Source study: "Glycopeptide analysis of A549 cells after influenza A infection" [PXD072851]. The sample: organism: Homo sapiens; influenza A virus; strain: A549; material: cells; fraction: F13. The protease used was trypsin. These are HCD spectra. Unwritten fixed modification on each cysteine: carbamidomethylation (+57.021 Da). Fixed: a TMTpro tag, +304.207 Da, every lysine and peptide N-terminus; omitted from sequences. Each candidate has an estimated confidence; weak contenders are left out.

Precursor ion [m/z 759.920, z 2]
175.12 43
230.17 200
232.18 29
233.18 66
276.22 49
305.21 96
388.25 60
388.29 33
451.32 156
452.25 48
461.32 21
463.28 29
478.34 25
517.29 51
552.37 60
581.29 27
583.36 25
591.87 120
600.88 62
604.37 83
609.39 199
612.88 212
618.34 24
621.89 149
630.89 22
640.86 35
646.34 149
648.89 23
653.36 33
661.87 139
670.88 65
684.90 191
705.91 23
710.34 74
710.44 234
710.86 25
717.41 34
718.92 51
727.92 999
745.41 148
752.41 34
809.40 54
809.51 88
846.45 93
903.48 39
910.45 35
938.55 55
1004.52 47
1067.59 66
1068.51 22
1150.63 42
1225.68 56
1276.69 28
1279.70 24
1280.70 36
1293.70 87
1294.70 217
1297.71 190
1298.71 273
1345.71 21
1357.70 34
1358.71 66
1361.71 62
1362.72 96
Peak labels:
* 727.92 = precursor-CH4SO²⁺
* 710.44 = y(4)
* 609.39 = y(3)
* 451.32 = y(1)
* 646.34 = b(3)-CH4SO
* 745.41 = b(4)-CH4SO
* 305.21 = tag ion
* 846.45 = b(5)-CH4SO
* 809.51 = y(5)
* 710.34 = b(3)
* 1067.59 = y(7)
* 552.37 = y(2)
* 938.55 = y(6)
* 809.40 = b(4)
* 517.29 = b(2)-CH4SO
* 452.25 = b(1)
* 1004.52 = b(7)-CH4SO
* 903.48 = b(6)-CH4SO
* 910.45 = b(5)
* 581.29 = b(2)
* 1068.51 = b(7)
Shortlist:
  M[Oxidation]EEVTGTK (high, 99%)
Modifications: oxidation on M1
Cleavages seen: 7 of 7
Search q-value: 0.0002
Taxon: Homo sapiens
Precursor neutral mass: 1517.825 Da
Order taken from the database: none